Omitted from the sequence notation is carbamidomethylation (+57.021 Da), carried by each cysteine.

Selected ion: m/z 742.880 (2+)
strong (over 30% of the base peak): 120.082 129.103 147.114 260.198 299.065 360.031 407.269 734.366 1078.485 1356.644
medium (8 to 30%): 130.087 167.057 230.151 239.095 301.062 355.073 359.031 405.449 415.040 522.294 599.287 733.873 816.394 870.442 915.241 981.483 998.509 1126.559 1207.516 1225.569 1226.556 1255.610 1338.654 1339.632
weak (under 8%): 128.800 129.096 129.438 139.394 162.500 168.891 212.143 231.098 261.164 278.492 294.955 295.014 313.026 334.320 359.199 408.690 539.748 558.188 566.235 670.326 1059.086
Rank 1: KTEQQNSFDFLK, probability 99%
PTMs: none; Cleavages seen: 10 of 11; Organism: Homo sapiens; Order not shown by the fragments: N6-S7
Peaks accounted for:
120.082: imm F
129.103: y1-18
130.087: y1-17
147.114: y1
212.143: b2-18
230.151: b2
231.098: int(TE)
260.198: y2
359.199: b3
407.269: y3
408.690: b7(2+)
522.294: y4
539.748: b9(2+)
670.326: y11-17(2+)
733.873: precursor-18(2+)
734.366: precursor-17(2+)
816.394: b7
870.442: y7
981.483: y8-17
998.509: y8
1078.485: b9
1126.559: y9
1225.569: b10
1255.610: y10
1338.654: b11
1339.632: y11-17
1356.644: y11

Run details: Species: Homo sapiens. The data were collected using HCD fragmentation.